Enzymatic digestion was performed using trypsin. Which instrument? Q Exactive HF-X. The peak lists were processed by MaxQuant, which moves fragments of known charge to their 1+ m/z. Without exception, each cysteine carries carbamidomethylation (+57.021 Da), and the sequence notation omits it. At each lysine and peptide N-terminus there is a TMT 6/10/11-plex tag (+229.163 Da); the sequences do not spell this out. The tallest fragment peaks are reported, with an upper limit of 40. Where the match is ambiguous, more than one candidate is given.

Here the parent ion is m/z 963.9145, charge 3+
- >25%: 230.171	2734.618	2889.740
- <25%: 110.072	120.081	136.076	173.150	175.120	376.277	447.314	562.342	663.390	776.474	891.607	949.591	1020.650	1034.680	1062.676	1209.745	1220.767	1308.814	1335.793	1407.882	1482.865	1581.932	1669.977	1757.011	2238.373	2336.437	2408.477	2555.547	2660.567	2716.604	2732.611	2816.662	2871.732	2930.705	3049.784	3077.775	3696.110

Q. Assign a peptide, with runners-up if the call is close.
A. AFKGSIFVVFDSIESAKK [98%]

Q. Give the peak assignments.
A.
2889.740  precursor
230.171  cleaved tag
1308.814  b8
1209.745  b7
1220.767  y7
1407.882  b9
120.081  F immonium
1669.977  b11
376.277  y1
891.607  y4
1062.676  b6
1020.650  y5
1482.865  y9
1335.793  y8
949.591  b5
1034.680  a6
1581.932  y10
1757.011  b12